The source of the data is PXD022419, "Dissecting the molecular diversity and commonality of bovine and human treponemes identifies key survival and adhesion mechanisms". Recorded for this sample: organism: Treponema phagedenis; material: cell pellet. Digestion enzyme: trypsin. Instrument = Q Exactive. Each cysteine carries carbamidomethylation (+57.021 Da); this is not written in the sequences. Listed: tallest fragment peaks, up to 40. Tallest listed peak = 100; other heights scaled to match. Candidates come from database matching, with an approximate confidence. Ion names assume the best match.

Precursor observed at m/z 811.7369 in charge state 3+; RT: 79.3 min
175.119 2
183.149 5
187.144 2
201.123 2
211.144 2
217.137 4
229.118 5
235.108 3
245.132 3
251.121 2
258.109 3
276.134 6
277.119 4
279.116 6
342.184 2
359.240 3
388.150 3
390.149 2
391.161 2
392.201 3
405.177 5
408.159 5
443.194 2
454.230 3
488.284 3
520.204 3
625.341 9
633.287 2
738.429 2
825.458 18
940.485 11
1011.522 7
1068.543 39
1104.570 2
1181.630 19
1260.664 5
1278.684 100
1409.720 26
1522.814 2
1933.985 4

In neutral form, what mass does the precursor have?
2432.189 Da [(m/z − 1.00728) × 3].

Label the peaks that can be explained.
175.119 y1+ | 183.149 internal PL-CO | 201.123 a2+ | 211.144 internal PL | 217.137 internal MI-CO | 229.118 b2+ | 245.132 internal MI | 251.121 internal FM-CO | 258.109 internal QE | 276.134 internal FQ | 277.119 internal EF | 279.116 internal FM | 342.184 internal IMP | 359.240 y3+ | 390.149 internal EFM-H2O | 391.161 internal DFQ | 392.201 internal FMI | 405.177 internal FQE | 408.159 internal EFM | 454.230 internal PLGAD | 488.284 y4+ | 520.204 internal DFQE | 625.341 y5+ | 633.287 b5+ | 738.429 y6+ | 825.458 y7+ | 940.485 y8+ | 1011.522 y9+ | 1068.543 y10+ | 1181.630 y11+ | 1260.664 y12-H2O+ | 1278.684 y12+ | 1409.720 y13+ | 1522.814 y14+

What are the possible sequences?
IDFQEFMIMPLGADSIHEAIR (confidence 0.99)

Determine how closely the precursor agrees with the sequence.
The mass error is +0.8 ppm, as the calculated m/z is 811.7362.

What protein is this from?
Enolase (eno, A0AAE6M6D2, Treponema phagedenis), residues 160 to 180.

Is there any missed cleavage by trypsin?
Zero.

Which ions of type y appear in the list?
y1, y3, y4, y5, y6, y7, y8, y9, y10, y11, y12, y13 and y14.